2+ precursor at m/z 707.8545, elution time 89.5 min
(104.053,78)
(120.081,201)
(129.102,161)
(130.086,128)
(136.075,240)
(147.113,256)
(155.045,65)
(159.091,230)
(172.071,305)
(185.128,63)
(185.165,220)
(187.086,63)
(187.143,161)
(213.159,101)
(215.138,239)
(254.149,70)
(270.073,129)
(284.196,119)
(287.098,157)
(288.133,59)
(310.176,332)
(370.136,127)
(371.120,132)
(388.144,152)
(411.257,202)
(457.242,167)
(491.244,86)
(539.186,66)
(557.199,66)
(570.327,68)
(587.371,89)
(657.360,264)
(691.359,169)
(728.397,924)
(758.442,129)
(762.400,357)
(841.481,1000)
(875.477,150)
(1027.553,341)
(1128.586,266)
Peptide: NGDTWLASLFYK, very high, 99%
Chemical formula: C67H95N15O19 | Calculated mass: 1413.6929 Da | Share of listed intensity explained: 68% | Bond coverage: 10 of 11 | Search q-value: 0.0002 | Protein: GH26960p (Porin2, Q9VKP2) | Position in protein: 186-197 | Order not fixed by the main ion series: N1-G2
Peak labels: 120.081 (F immonium); 129.102 (y1-H2O); 130.086 (y1-NH3); 136.075 (Y immonium); 147.113 (y1); 155.045 (b2-NH3); 159.091 (W immonium); 172.071 (b2); 185.128 (int(LA)); 270.073 (b3-NH3); 287.098 (b3); 288.133 (int(TW)); 310.176 (y2); 370.136 (b4-H2O); 371.120 (b4-NH3); 388.144 (b4); 457.242 (y3); 557.199 (b5-NH3); 570.327 (y4); 657.360 (y5); 728.397 (y6); 841.481 (y7); 1027.553 (y8)

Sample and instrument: Sample: Drosophila melanogaster. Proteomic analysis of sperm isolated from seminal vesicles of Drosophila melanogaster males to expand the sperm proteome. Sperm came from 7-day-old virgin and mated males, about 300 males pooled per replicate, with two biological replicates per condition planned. Digestion: trypsin. The instrument in this experiment was Q Exactive.